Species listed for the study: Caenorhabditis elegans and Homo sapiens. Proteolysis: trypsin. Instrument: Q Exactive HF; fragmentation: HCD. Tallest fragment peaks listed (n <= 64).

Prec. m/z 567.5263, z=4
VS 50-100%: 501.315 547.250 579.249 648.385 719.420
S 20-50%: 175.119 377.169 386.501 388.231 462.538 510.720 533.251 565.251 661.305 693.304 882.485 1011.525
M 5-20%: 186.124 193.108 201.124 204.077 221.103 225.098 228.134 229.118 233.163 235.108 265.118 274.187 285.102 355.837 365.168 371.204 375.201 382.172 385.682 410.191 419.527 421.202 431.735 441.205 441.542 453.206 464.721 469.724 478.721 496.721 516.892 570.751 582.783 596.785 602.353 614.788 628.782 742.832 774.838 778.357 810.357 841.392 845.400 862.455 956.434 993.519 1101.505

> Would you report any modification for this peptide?
Yes, the peptide carries oxidation on M2.

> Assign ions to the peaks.
y1+	175.119
y2+	274.187
y3+	388.231
y4+	501.315
y5+	648.385
y6+	719.420
y7+	882.485
y8+	1011.525
b2+	285.102
b8++	510.720
b9++	579.249
b9+++	386.501
b10++	628.782
b10+++	419.527
b11++	693.304
b11+++	462.538
b12++	774.838
b12+++	516.892
b13++	810.357
y3-NH3+	371.204
y8-H2O+	993.519
b2-CH4SO+	221.103
b8-CH4SO+	956.434
internal-VE-CO	201.124
internal-SH	225.098
internal-LN	228.134
internal-VE	229.118
internal-YA	235.108
internal-FLN	375.201

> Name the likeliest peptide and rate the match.
HM(+15.99)SHERPEHVEYAFLNVR (99%)

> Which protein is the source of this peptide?
Cytochrome c oxidase subunit 6A, mitochondrial (cox-6A, Q20779, Caenorhabditis elegans), residues 77 to 94.

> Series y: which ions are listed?
y1, y2, y3, y4, y5, y6, y7 and y8.

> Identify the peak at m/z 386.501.
The identity of the m/z 386.501 peak is b9+++: the first 9 residues (HMSHERPEH), charge 3+.